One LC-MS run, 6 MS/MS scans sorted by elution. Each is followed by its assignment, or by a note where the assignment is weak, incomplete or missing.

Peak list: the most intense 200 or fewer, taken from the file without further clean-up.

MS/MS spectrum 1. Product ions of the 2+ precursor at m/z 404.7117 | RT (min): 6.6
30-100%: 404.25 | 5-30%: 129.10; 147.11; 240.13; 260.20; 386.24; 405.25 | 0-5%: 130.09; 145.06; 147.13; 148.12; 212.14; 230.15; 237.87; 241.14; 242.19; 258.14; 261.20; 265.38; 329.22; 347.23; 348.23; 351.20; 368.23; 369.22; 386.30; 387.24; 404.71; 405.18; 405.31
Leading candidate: no confident match

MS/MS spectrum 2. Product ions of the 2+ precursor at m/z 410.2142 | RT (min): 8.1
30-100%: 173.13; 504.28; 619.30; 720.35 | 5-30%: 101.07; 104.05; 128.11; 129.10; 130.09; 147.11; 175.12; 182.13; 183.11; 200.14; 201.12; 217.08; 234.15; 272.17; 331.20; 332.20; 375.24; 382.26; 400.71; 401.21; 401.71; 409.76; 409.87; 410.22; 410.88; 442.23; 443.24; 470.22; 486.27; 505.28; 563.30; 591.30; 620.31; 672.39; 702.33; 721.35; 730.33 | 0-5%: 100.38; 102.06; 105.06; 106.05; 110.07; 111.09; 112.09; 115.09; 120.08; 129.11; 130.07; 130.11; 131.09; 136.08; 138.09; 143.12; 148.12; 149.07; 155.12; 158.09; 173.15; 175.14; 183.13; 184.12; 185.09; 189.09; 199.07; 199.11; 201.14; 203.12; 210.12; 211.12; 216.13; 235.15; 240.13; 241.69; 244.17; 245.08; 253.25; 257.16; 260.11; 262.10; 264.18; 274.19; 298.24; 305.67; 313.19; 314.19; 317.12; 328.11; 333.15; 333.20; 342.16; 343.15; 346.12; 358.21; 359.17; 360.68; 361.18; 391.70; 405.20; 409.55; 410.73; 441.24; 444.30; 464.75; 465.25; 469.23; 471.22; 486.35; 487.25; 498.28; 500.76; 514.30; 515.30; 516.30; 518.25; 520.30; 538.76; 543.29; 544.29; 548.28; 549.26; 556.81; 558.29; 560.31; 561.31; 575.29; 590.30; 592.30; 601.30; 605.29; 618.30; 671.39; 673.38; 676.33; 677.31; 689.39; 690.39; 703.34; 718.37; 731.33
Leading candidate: VTDETVR
ID confidence: very likely
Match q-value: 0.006; Organism: Akkermansia muciniphila
Marked peaks:
  175.12 y(1)
  274.19 y(2)
  375.24 y(3)
  504.28 y(4)
  619.30 y(5)
  720.35 y(6)
  360.68 y(6)(2+)
  201.12 b(2)
  158.09 y(1)-NH3
  257.16 y(2)-NH3
  358.21 y(3)-NH3
  486.27 y(4)-H2O
  487.25 y(4)-NH3
  601.30 y(5)-H2O
  183.11 b(2)-H2O
  173.13 a(2)
  189.09 int(TD-CO)
  199.07 int(TD-H2O)
  217.08 int(TD)
  245.08 int(DE)
  328.11 int(TDE-H2O)
  346.12 int(TDE)
  102.06 Imm-E
  112.09 Imm-R-NH3
  129.11 Imm-R
  184.12 b(2)-H2O+i
  505.28 y(4)+i
  620.31 y(5)+i
  721.35 y(6)+i

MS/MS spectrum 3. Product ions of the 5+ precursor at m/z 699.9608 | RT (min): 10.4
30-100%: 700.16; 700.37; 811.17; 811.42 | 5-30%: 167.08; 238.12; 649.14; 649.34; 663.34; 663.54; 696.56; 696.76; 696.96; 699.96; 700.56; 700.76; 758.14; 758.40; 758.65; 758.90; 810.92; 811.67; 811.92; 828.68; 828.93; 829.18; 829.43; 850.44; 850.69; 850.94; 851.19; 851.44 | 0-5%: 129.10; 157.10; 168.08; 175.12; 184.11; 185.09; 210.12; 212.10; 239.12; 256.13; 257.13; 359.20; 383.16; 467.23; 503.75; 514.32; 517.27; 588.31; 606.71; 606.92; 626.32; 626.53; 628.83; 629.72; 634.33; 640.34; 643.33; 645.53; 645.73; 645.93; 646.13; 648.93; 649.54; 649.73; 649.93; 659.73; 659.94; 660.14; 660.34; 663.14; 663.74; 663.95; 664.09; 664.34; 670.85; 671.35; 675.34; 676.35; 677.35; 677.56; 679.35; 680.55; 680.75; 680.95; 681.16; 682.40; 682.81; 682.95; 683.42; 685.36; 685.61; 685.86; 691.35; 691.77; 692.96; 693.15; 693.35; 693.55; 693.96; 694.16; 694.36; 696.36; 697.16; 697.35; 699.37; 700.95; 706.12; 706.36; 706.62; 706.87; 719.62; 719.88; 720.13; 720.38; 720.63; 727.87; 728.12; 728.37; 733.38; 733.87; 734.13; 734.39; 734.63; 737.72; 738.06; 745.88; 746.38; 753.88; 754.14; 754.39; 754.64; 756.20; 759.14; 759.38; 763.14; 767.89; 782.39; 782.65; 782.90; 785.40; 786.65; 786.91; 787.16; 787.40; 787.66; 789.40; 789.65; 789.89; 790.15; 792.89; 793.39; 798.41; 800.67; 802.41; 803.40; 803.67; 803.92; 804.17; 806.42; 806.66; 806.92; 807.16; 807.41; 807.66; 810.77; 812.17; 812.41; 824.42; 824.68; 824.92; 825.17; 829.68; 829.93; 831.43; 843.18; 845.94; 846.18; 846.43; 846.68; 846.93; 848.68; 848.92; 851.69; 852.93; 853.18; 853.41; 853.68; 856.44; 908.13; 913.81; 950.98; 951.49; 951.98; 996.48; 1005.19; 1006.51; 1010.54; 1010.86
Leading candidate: unidentified

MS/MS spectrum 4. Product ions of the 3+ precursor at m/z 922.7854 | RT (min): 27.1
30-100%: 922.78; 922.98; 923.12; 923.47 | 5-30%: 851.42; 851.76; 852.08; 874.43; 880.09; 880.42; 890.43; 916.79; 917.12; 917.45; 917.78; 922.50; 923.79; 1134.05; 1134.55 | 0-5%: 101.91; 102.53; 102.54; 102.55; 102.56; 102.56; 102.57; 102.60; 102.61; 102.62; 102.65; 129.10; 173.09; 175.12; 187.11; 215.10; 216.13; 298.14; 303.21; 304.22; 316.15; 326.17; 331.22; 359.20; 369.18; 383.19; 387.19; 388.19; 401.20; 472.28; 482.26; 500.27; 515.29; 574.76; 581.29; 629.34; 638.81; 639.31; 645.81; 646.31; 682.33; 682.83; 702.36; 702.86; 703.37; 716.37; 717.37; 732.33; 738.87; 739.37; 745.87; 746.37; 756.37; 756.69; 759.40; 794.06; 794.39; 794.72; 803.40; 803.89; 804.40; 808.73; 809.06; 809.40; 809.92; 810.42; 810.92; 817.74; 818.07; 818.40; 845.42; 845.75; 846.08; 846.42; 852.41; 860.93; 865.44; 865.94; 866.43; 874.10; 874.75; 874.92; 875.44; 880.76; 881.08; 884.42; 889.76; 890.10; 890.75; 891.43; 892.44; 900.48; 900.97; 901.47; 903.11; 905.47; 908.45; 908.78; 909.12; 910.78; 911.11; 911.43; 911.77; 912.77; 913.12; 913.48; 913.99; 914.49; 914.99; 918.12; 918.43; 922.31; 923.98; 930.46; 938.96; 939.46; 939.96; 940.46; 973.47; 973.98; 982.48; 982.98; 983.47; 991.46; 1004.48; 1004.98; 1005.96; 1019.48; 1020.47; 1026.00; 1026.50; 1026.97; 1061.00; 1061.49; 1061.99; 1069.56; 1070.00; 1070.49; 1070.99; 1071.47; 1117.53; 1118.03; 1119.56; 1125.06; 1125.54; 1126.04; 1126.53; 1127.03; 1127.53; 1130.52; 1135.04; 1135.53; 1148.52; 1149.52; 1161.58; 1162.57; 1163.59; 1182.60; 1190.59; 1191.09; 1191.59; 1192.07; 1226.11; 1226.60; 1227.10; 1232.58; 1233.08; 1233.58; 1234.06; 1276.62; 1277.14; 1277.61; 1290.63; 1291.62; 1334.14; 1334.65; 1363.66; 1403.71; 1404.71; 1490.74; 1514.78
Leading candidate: unassigned

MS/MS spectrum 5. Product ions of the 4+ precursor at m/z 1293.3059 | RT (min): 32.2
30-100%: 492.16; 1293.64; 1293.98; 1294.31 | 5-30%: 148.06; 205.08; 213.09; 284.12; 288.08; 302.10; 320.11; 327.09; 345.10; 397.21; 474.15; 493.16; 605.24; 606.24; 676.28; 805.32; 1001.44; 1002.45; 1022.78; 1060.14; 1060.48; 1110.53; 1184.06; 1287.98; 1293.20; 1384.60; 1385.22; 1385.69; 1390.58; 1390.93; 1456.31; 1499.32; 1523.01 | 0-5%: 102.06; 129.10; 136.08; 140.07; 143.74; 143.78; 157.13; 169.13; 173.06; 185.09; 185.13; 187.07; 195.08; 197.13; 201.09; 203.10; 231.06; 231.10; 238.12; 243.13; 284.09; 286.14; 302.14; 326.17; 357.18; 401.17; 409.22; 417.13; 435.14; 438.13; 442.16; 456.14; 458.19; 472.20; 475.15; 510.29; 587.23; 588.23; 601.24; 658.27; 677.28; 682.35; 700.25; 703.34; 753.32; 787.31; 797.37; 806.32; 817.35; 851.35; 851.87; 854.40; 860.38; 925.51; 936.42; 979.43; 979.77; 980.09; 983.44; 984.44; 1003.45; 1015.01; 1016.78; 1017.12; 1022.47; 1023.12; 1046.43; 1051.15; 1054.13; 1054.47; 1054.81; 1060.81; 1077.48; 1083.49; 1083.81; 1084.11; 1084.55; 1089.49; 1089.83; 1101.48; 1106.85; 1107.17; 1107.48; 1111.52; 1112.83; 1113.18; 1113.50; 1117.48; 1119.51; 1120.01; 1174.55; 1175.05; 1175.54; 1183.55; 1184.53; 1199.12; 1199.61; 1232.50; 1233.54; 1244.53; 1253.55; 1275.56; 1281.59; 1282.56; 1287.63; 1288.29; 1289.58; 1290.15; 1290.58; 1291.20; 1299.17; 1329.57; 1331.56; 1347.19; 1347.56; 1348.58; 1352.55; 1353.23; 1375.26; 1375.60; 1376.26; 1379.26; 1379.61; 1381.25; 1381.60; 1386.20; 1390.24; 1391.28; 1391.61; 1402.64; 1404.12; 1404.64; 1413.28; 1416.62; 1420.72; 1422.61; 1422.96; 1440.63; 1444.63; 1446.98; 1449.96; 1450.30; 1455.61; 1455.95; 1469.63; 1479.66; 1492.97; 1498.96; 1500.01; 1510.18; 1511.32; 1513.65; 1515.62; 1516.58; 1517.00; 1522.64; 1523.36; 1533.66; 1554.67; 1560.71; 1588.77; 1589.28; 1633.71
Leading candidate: no reliable match

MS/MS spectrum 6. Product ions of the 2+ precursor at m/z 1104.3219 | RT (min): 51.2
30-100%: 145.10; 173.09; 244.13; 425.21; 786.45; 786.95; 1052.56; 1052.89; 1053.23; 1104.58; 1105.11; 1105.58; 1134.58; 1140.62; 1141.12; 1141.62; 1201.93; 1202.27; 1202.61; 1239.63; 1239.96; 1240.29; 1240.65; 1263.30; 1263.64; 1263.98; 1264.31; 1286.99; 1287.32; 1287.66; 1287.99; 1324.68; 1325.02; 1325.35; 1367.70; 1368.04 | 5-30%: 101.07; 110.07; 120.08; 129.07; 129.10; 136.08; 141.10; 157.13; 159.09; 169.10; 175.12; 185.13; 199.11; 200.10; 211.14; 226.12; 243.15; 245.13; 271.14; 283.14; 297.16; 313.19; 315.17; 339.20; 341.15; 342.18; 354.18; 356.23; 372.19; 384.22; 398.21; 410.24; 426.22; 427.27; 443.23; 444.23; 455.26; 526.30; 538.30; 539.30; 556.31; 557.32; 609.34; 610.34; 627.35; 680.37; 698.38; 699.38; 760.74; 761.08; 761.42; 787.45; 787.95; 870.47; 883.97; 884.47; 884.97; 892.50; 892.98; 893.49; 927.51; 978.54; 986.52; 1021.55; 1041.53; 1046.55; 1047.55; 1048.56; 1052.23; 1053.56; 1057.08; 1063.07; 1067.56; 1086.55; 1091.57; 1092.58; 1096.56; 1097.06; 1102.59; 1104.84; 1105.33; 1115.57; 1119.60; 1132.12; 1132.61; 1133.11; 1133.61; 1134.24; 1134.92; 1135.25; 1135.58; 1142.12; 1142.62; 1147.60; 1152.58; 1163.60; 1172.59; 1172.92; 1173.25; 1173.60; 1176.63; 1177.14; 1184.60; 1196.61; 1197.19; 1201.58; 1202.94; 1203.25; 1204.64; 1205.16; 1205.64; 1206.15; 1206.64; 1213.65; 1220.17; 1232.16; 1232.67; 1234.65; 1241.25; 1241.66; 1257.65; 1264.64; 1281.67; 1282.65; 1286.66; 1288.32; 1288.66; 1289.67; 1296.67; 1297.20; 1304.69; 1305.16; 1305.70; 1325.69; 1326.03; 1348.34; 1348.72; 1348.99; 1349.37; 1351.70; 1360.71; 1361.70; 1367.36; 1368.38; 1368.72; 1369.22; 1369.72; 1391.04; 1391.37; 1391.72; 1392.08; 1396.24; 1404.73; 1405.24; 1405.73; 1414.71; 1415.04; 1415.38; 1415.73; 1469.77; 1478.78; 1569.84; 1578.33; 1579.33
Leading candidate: no confident match

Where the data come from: Material from Akkermansia muciniphila ATCC BAA-835 was analysed. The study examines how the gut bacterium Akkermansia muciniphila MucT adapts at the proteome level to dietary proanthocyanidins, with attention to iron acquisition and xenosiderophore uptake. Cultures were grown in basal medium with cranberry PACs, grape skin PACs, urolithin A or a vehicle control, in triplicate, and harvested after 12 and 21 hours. Sample conditions: strain: MucT (ATCC BAA-835); material: cells; medium: basal medium; treatment: vehicle control; time: 21 h. Proteins were proteolysed with trypsin. The instrument was Orbitrap Exploris 480, and the fragmentation method was HCD.